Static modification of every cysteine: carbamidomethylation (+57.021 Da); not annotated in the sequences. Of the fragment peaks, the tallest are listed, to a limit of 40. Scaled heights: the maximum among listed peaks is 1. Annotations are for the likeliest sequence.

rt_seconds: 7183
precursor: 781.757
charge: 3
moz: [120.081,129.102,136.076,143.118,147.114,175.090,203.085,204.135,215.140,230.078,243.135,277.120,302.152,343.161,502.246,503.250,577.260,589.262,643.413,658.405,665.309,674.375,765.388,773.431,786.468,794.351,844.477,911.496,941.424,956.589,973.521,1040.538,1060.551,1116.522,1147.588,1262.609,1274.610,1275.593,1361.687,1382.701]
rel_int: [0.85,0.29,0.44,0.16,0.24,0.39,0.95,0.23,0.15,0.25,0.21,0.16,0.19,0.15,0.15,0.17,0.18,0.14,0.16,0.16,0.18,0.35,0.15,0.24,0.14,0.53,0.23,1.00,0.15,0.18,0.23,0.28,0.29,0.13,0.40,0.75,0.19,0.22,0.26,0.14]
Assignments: 147.114 -> y1 +K, 204.135 -> y2 +G, 643.413 -> y6, 956.589 -> y9 +AEI, 658.405 -> b5, 786.468 -> b6 +Q, 1274.610 -> b10, 129.102 -> y1-H2O, 120.081 -> imm F
Sequences that fit: {"FRQILQEEDDLAEIVQLVGK": 0.90}
Modified residues: none; Formula: C104H171N27O34; Matched intensity: 21%; Bonds covered: 7 of 19; Precursor neutral mass: 2342.249 Da

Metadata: Peptides were produced with trypsin as the protease. Instrument for these spectra: Q Exactive HF.